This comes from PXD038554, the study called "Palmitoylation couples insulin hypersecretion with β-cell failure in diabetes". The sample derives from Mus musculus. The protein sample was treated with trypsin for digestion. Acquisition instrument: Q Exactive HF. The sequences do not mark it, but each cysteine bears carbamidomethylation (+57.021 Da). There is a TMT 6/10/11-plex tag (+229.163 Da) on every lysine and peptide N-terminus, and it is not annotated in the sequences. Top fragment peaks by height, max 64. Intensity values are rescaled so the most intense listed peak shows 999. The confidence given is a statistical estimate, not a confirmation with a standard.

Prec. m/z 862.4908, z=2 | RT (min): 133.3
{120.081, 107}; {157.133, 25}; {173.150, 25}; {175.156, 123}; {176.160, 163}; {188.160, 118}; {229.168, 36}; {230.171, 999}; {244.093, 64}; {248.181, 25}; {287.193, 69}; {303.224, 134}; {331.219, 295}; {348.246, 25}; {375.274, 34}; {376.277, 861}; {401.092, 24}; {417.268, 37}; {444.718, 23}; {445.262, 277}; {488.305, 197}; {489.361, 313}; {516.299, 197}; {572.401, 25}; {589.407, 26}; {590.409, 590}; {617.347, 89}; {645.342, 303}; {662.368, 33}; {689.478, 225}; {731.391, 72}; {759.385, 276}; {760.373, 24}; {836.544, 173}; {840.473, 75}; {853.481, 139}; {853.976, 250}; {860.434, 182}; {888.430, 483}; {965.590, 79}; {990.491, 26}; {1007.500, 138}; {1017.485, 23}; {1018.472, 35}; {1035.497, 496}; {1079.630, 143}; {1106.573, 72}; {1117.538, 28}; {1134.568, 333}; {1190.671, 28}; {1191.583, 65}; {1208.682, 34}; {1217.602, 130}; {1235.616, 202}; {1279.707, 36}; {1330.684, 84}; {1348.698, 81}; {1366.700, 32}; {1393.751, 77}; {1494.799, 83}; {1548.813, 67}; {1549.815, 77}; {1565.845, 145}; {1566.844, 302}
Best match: TNAENEFVTIK
Conf.: 99%
Molecular formula: C71[13C]8H128N16[15N]2O24
Bond coverage: 10 of 10
What each peak is: intact tag = 230.171 | y1 = 376.277 | y3 = 590.409 | b7 = 1035.497 | b6 = 888.430 | b8 = 1134.568 | y2 = 489.361 | b4 = 645.342 | b1 = 331.219 | b2 = 445.262 | b5 = 759.385 | prec-NH3^2 = 853.976 | y4 = 689.478 | b9 = 1235.616 | a3 = 488.305 | b3 = 516.299 | a6 = 860.434 | y5 = 836.544 | y7 = 1079.630 | prec-H2O^2 = 853.481 | a7 = 1007.500 | a1 = 303.224 | b9-H2O = 1217.602 | immonium F = 120.081 | a4 = 617.347 | b10-H2O = 1330.684 | b10 = 1348.698 | y6 = 965.590 | y10 = 1393.751 | a5 = 731.391 | a8 = 1106.573 | internal-EN = 244.093 | a2 = 417.268 | y9 = 1279.707 | b7-NH3 = 1018.472 | y8 = 1208.682 | y8-H2O = 1190.671 | b8-NH3 = 1117.538 | y3-H2O = 572.401 | b7-H2O = 1017.485